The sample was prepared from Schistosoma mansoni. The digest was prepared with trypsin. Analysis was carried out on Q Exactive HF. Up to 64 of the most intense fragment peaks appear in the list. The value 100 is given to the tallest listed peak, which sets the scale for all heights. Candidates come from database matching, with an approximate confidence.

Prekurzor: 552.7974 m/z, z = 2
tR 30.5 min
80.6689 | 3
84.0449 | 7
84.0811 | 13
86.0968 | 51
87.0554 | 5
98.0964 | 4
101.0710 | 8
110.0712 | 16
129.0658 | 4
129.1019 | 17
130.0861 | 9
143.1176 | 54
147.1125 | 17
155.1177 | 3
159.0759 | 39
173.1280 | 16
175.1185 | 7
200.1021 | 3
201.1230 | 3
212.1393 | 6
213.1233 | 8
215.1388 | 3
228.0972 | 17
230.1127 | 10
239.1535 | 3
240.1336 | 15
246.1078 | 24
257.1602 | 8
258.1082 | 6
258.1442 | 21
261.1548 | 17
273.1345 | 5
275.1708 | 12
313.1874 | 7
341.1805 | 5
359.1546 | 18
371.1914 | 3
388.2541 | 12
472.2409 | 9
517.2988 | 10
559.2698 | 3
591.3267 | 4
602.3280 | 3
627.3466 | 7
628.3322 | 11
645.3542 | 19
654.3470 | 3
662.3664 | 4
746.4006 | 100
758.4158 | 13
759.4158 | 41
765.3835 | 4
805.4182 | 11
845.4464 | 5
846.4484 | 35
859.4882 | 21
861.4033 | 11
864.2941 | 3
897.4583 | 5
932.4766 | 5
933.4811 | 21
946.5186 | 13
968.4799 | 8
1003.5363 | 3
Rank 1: TGSLTQEIQK (confidence 0.99)
Modifications: none
Theoretical neutral mass: 1103.5823 Da
Cleavages seen: 9 of 9
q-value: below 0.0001
Source protein: Putative elongation factor-1 beta,delta (A0A3Q0KBP0)
Position in protein: 42-51
Annotated peaks:
80.6689 | 3 [unassigned]
84.0449 | 7 [imm(E-H2O)]
84.0811 | 13 [imm(K-NH3)]
86.0968 | 51 [imm(L/I)]
87.0554 | 5 [unassigned]
98.0964 | 4 [unassigned]
101.0710 | 8 [imm(Q)]
110.0712 | 16 [unassigned]
129.0658 | 4 [unassigned]
129.1019 | 17 [y1-H2O+]
130.0861 | 9 [y1-NH3+]
143.1176 | 54 [unassigned]
147.1125 | 17 [y1+]
155.1177 | 3 [unassigned]
159.0759 | 39 [b2+]
173.1280 | 16 [int. SL-CO]
175.1185 | 7 [unassigned]
200.1021 | 3 [unassigned]
201.1230 | 3 [int. SL]
212.1393 | 6 [unassigned]
213.1233 | 8 [unassigned]
215.1388 | 3 [int. LT]
228.0972 | 17 [b3-H2O+]
230.1127 | 10 [int. TQ]
239.1535 | 3 [unassigned]
240.1336 | 15 [unassigned]
246.1078 | 24 [b3+]
257.1602 | 8 [y2-H2O+]
258.1082 | 6 [int. QE]
258.1442 | 21 [y2-NH3+]
261.1548 | 17 [unassigned]
273.1345 | 5 [unassigned]
275.1708 | 12 [y2+]
313.1874 | 7 [unassigned]
341.1805 | 5 [b4-H2O+]
359.1546 | 18 [int. TQE]
371.1914 | 3 [int. QEI]
388.2541 | 12 [y3+]
472.2409 | 9 [int. LTQE]
517.2988 | 10 [y4+]
559.2698 | 3 [unassigned]
591.3267 | 4 [unassigned]
602.3280 | 3 [unassigned]
627.3466 | 7 [y5-H2O+]
628.3322 | 11 [y5-NH3+]
645.3542 | 19 [y5+]
654.3470 | 3 [unassigned]
662.3664 | 4 [unassigned]
746.4006 | 100 [y6+]
758.4158 | 13 [unassigned]
759.4158 | 41 [unassigned]
765.3835 | 4 [unassigned]
805.4182 | 11 [unassigned]
845.4464 | 5 [unassigned]
846.4484 | 35 [unassigned]
859.4882 | 21 [y7+]
861.4033 | 11 [unassigned]
864.2941 | 3 [unassigned]
897.4583 | 5 [unassigned]
932.4766 | 5 [unassigned]
933.4811 | 21 [unassigned]
946.5186 | 13 [y8+]
968.4799 | 8 [unassigned]
1003.5363 | 3 [y9+]